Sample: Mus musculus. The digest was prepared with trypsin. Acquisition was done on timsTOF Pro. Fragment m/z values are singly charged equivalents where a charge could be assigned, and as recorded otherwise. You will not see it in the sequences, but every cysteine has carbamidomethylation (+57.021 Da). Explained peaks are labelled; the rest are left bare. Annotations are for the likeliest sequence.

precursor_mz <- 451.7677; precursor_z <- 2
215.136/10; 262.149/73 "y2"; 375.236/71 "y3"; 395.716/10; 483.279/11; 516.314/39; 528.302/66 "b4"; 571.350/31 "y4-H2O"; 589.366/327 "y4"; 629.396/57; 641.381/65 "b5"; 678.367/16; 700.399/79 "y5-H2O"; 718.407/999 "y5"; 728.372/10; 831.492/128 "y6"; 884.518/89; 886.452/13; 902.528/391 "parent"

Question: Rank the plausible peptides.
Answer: ALEK[+86.0368]ISR [0.90]